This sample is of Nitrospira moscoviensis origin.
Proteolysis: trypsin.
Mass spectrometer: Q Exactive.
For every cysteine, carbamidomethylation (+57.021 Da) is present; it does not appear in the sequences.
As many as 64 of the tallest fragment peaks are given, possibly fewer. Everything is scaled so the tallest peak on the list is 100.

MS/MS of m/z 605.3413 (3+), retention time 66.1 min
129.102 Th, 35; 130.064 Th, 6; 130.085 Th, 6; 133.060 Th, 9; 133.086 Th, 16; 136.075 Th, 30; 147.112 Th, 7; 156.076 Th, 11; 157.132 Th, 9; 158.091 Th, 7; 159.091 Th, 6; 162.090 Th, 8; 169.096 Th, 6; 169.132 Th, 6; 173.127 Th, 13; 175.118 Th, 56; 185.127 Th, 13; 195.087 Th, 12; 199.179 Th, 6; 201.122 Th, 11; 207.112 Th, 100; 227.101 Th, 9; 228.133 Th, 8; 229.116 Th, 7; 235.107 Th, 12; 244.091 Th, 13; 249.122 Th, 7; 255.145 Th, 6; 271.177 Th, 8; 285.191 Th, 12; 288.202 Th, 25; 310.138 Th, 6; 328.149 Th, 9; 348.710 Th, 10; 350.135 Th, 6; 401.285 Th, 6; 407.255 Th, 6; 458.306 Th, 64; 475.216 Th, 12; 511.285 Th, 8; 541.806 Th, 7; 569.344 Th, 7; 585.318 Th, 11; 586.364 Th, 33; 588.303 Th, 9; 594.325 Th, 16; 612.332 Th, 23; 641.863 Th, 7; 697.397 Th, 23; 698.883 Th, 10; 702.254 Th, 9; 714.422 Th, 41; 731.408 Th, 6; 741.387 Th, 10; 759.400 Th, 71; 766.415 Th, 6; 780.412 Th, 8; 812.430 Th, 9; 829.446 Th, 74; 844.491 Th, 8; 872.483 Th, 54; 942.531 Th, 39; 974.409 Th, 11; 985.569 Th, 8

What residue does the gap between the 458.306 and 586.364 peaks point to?
That is a gap of 128.058, so it matches glutamine (Q) (residue mass 128.059).

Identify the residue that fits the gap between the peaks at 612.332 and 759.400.
A gap of 147.068 fits phenylalanine (F), residue mass 147.068.

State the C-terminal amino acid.
Arginine (R).

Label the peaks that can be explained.
175.12: y1 +R; 288.20: y2 +I; 401.29: y3 +I; 458.31: y4 +G; 586.36: y5 +Q; 714.42: y6 +Q; 829.45: y7 +D; 942.53: y8 +I; 285.19: b3 +KGV; 511.29: b5 +PE; 612.33: b6 +T; 759.40: b7 +F; 872.48: b8 +I; 985.57: b9 +I; 158.09: y1-NH3; 271.18: y2-NH3; 569.34: y5-NH3; 697.40: y6-NH3; 169.10: b2-NH3; 594.33: b6-H2O; 741.39: b7-H2O; 731.41: a7; 844.49: a8; 201.12: internal ID-CO; 227.10: internal PE; 229.12: internal ID; 244.09: internal DQ; 249.12: internal TF; 310.14: internal PET-H2O; 328.15: internal PET; 475.22: internal PETF; 588.30: internal PETFI

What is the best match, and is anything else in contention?
1) KGVPETFIIDQQGIIR (prob. 99%)

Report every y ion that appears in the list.
y1, y2, y3, y4, y5, y6, y7 and y8.

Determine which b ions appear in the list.
b3, b5, b6, b7, b8 and b9.

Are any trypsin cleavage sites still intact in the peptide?
1 (after K1).

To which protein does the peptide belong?
Thiol-disulfide oxidoreductase ResA (resA, A0A0K2G859), residues 153 to 168.